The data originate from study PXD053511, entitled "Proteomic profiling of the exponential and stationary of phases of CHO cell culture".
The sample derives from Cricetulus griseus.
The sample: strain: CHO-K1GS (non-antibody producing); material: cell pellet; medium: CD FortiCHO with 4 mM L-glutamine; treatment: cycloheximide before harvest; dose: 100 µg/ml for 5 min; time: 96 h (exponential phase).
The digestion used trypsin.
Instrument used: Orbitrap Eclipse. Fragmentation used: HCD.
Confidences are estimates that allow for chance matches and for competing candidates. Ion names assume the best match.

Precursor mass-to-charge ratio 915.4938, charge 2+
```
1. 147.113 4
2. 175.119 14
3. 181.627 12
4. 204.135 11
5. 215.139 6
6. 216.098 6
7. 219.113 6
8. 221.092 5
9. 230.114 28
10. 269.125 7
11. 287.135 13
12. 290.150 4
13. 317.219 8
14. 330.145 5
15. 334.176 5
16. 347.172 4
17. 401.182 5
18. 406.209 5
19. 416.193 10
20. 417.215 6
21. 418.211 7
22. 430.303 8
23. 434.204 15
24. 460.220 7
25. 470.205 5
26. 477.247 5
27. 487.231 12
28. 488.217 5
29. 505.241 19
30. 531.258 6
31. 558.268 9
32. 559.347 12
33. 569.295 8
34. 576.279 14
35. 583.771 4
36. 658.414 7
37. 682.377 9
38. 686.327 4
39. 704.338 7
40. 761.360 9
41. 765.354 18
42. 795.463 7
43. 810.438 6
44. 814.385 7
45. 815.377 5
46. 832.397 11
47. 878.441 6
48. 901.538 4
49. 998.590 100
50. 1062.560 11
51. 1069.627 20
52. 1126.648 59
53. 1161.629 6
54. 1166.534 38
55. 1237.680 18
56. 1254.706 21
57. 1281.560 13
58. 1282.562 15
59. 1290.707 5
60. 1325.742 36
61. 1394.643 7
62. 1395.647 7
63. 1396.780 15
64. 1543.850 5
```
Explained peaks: y1 147.113, y2 204.135, internal SQ 216.098, internal FA 219.113, b3-H2O 269.125, b3 287.135, internal FAA 290.150, y3 317.219, internal QFA 347.172, a4 406.209, b4-H2O 416.193, internal QFAA 418.211, y4 430.303, b4 434.204, a5 477.247, b5-H2O 487.231, b5-NH3 488.217, b5 505.241, b6-H2O 558.268, y5 559.347, internal PGSVVE 569.295, b6 576.279, y6 658.414, b7-H2O 686.327, b7 704.338, b8 761.360, b9-H2O 814.385, b9-NH3 815.377, b9 832.397, y9 901.538, y10 998.590, y11 1069.627, y12 1126.648, y13-NH3 1237.680, y13 1254.706, y14 1325.742, y15 1396.780, y16 1543.850
Best match: ASQFAAQGAPGSVVELLGK - near certain
Molecular formula: C81H132N22O26; Matched intensity: 67%; Bond coverage: 14 of 18; Precursor neutral mass: 1828.973 Da; Residues the ladder does not order: A1-Q3, G11-V13